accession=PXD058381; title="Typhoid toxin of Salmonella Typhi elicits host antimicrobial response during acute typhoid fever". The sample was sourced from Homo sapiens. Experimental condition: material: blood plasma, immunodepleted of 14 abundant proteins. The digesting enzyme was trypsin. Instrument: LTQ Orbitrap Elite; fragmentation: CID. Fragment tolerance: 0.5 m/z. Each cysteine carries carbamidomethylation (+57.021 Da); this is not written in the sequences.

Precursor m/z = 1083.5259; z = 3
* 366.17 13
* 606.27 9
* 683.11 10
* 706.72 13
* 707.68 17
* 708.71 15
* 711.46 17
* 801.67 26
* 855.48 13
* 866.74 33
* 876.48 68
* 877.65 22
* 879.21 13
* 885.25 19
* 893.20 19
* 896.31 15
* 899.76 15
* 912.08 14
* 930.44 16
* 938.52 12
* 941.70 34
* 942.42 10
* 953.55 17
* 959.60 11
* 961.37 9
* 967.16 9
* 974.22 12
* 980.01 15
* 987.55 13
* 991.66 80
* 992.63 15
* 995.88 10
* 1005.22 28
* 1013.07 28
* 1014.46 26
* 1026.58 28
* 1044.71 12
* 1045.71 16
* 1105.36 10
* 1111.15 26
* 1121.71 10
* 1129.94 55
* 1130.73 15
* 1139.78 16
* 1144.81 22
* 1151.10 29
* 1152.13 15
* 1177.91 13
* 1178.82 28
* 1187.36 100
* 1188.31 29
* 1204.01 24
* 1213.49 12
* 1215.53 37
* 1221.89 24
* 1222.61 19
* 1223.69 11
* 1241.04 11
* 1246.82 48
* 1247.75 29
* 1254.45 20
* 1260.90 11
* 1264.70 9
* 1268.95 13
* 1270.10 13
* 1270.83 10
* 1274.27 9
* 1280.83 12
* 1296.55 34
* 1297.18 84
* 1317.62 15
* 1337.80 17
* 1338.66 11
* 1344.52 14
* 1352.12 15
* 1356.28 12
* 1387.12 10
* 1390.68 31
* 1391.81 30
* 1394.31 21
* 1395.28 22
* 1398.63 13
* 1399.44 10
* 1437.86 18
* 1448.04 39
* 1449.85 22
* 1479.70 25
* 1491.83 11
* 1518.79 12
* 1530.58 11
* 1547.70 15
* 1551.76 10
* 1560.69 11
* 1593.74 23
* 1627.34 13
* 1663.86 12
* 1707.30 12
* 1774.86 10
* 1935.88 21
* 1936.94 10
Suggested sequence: VLVDHFGYTKDDKHEQDMVN(deam)GIMLSVEK
Reliability: 0.98
Mods: deamidation on N20
Chemical formula: C142H222N36O47S2
Calculated mass: 3247.5530 Da
Cleavages seen: 17 of 27
Organism: Homo sapiens
Measured neutral mass: 3247.556 Da
Stretches of unproven order: V1-L2, H5-F6, Y8-D11, K13-H14, Q16-D17, M18-V19, I22-M23, V26-E27
Assignments:
1187.36 → b20++
991.66 → y9+
876.48 → y8+
1129.94 → b19++
1215.53 → b21++
941.70 → y24+++
1390.68 → b12+
1391.81 → b12+ isotope
1013.07 → y26+++
1014.46 → b17++ or b9-H2O+
1221.89 → y11+
1593.74 → y14+
877.65 → y8+ isotope
1394.31 → b24++
893.20 → b15++
1437.86 → b25++
1337.80 → b23++
711.46 → b6+
980.01 → y25+++
992.63 → y9+ isotope
987.55 → y17++
1518.79 → b13+ or y26++
1241.04 → y21++
1551.76 → b27++